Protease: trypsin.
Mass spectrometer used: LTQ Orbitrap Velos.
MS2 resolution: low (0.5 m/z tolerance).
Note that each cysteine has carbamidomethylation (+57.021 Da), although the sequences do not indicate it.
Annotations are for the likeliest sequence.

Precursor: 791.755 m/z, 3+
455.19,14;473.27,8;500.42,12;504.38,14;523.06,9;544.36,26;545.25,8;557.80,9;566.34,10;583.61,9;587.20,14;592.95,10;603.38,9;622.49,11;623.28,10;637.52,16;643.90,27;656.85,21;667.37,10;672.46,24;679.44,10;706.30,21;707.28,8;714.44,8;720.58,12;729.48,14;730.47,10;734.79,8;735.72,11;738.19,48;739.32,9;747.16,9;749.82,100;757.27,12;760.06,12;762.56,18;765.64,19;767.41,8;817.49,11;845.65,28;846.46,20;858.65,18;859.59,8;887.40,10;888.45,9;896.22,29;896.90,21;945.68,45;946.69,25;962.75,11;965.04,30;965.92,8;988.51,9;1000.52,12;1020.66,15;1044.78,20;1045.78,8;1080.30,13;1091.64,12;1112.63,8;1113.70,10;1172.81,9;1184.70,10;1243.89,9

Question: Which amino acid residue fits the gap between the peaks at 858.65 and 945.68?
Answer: The residue mass of serine (S) is 87.03, which matches the gap of 87.03.

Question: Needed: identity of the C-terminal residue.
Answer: Arginine, i.e. R.

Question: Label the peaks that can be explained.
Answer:
* 544.36 = y4
* 545.25 = y4 isotope
* 587.20 = y10++
* 622.49 = y11++
* 667.37 = b6-NH3
* 672.46 = y5
* 735.72 = y13++
* 845.65 = y15++
* 858.65 = y7
* 859.59 = y7 isotope
* 896.22 = y16++
* 945.68 = y8
* 946.69 = y8 isotope
* 965.04 = y17++
* 1000.52 = b9-NH3
* 1044.78 = y9
* 1045.78 = y9 isotope
* 1112.63 = b10-H2O
* 1172.81 = y10
* 1243.89 = y11

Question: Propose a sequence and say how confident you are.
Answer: QSTEHTGYLLAQVSSVKQQIR
Match probability: 99%
Other possibilities: n/a

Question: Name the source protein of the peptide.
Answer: Ovocalyxin-32 (Q90YI1), residues 184 to 204; it is shared, with other genes numbering 2.

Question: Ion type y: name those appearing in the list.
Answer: y4, y5, y7, y8, y9, y10, y11, y13, y15, y16 and y17.

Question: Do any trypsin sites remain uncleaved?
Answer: No cut occurred after K17, so the count is 1.